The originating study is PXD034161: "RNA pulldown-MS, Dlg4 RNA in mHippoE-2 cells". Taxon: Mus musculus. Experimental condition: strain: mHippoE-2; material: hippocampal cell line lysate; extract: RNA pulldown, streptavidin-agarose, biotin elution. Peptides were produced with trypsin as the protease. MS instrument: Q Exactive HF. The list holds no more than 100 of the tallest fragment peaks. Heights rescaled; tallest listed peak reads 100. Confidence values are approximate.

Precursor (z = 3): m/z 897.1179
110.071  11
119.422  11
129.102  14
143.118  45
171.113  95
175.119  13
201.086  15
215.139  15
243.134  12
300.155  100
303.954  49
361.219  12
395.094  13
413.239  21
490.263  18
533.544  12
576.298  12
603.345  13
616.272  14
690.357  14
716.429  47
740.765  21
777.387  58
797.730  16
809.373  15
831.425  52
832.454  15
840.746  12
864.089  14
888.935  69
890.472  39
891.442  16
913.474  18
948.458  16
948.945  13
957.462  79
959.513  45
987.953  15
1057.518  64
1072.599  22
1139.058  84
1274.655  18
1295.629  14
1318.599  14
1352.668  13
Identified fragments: y1 at 175.119 | y3 at 361.219 | y4 at 490.263 | y5 at 603.345 | y6 at 716.429 | y8 at 959.513 | y9 at 1072.599 | y11 at 1274.655 | y15^2 at 831.425 | y16^2 at 888.935 | y17^2 at 957.462 | y19^2 at 1057.518 | y20^2 at 1139.058 | y23^2 at 1295.629 | y23^3 at 864.089 | b2 at 171.113 | b3 at 300.155 | b4 at 413.239 | b5 at 576.298 | b8 at 913.474 | b15^2 at 809.373 | y17-H2O^2 at 948.458 | y17-NH3^2 at 948.945 | a2 at 143.118 | precursor-NH3^3 at 891.442 | internal-AE at 201.086 | internal-EL-CO at 215.139 | internal-EL at 243.134 | Imm-H at 110.071
Best hit: VAELYSIHN[Deamidated]SGDKSDIQDLLESVR
Conf.: secure
PTMs: deamidation on N9
Formula: C115H185N31O43
Theoretical neutral mass: 2688.3243 Da
Error: +2.8 ppm
Backbone bonds with an ion: 16 of 23
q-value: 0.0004
Protein's organism: Mus musculus
Order not fixed by the main ion series: S6-I7, S10-K13, S14-D15, Q17-D18, S22-V23